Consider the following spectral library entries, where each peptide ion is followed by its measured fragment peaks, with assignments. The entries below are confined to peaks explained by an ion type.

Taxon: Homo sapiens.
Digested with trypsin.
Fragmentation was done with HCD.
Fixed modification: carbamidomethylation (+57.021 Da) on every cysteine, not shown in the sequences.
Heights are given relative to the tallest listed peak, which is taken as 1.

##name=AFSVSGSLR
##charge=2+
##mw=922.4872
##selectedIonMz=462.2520
|Mass|rel. int.|annotation|
|---:|---:|---:|
|120.081|0.48|Imm-F|
|159.113|0.12|int(SV-CO)|
|175.119|0.05|y1+|
|187.108|0.04|int(SV)|
|191.118|0.65|a2+|
|207.113|0.02|int(FS-CO)|
|219.113|0.25|b2+|
|235.108|0.03|int(FS)|
|274.140|0.01|int(SVS)|
|288.135|0.14|b3-H2O+|
|306.145|0.10|b3+|
|344.193|0.11|y7-H2O++|
|375.235|0.02|y3+|
|387.203|0.04|b4-H2O+|
|417.727|0.03|y8-H2O++|
|432.257|0.14|y4+|
|453.247|0.01|precursor-H2O++|
|501.279|0.01|y5-H2O+|
|502.262|0.02|y5-NH3+|
|519.289|0.65|y5+|
|618.358|0.23|y6+|
|687.380|0.04|y7-H2O+|
|688.365|0.01|y7-NH3+|
|705.390|1.00|y7+|
|852.457|0.02|y8+|
Assignment confidence: confident, 99%

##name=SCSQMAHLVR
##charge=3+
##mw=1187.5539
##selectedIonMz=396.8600
|Mass|rel. int.|annotation|
|---:|---:|---:|
|101.072|0.13|Imm-Q|
|104.053|0.09|Imm-M|
|110.072|0.46|Imm-H|
|133.043|0.10|Imm-C(cam)|
|175.119|0.40|y1+|
|220.075|0.19|a2+|
|248.070|0.22|b2+|
|262.669|0.19|y4++|
|274.188|0.22|y2+|
|347.139|0.13|int(SQM)|
|363.708|0.18|y6++|
|387.272|0.35|y3+|
|419.223|0.35|y7-NH3++|
|427.736|0.08|y7++|
|462.247|0.09|y8-H2O++|
|471.253|0.93|y8++|
|524.331|0.54|y4+|
|551.269|0.24|y9++|
|595.368|0.77|y5+|
|726.409|1.00|y6+|
Assignment confidence: confident, 99%

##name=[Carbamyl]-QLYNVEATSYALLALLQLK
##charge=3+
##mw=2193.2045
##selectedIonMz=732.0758
|Mass|rel. int.|annotation|
|---:|---:|---:|
|101.072|0.22|Imm-Q|
|102.055|0.17|Imm-E|
|129.102|0.24|y1-H2O+|
|130.086|0.15|y1-NH3+|
|136.076|0.85|Imm-Y|
|144.077|0.30|a1+|
|147.112|0.24|y1+|
|157.133|0.07|int(AL-CO)|
|172.071|1.00|b1+|
|185.128|0.05|int(AL)|
|186.123|0.13|int(NV-CO)|
|199.180|0.06|int(LL-CO)|
|201.123|0.15|int(VE-CO)|
|214.119|0.05|int(NV)|
|227.175|0.05|int(LL)|
|229.118|0.07|int(VE)|
|242.149|0.28|int(LQ)|
|249.159|0.15|int(LY-CO)|
|260.197|0.14|y2+|
|268.128|0.07|b2-NH3+|
|277.153|0.07|int(LY)|
|278.112|0.14|int(YN)|
|285.155|0.62|b2+|
|355.231|0.05|int(LLQ)|
|370.244|0.16|y3-H2O+|
|371.230|0.16|y3-NH3+|
|388.254|0.15|y3+|
|431.192|0.18|b3-NH3+|
|448.218|0.15|b3+|
|501.338|0.28|y4+|
|614.423|0.30|y5+|
|644.303|0.06|b5-NH3+|
|661.327|0.17|b5+|
|685.461|0.59|y6+|
|798.544|0.40|y7+|
|911.624|0.21|y8+|
|982.665|0.27|y9+|
|1232.751|0.05|y11+|
|1333.807|0.07|y12+|
Assignment confidence: confident, 99%